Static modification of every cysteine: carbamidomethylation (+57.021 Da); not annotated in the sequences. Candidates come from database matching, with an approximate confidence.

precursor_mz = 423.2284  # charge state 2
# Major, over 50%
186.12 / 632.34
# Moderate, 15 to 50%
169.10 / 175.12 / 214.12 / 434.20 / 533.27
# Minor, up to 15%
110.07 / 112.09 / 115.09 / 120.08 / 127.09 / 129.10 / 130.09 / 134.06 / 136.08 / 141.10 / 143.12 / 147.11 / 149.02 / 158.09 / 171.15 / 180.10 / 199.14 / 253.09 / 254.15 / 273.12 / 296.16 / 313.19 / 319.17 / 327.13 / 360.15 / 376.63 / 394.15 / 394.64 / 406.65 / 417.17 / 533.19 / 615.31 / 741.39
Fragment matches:
| m/z | ion |
|---|---|
| 175.12 | y1 +R |
| 434.20 | y4 +GSD |
| 533.27 | y5 +V |
| 632.34 | y6 +V |
| 214.12 | b2 +NV |
| 313.19 | b3 +V |
| 158.09 | y1-NH3 |
| 273.12 | y2-NH3 |
| 360.15 | y3-NH3 |
| 417.17 | y4-NH3 |
| 615.31 | y6-NH3 |
| 296.16 | b3-NH3 |
| 186.12 | a2 |
| 171.15 | internal VV-CO |
| 199.14 | internal VV |
| 112.09 | Imm-R-NH3 |
Leading candidate: NVVVGSDR - 98%
Mass error: +2.3 ppm
Share of listed intensity explained: 76%
Bonds covered: 4 of 7
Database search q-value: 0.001
Source protein: Alpha-2-macroglobulin (LOC106580921, A0A1S3NRT6)
Observed mass: 844.442 Da

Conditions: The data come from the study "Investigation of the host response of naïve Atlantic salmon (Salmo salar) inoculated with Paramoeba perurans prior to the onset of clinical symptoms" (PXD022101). Sample source (organism): Salmo salar. The sample: material: blood serum. Digestion protease: trypsin. The fragmentation method was HCD, and the measurements were made on Q Exactive.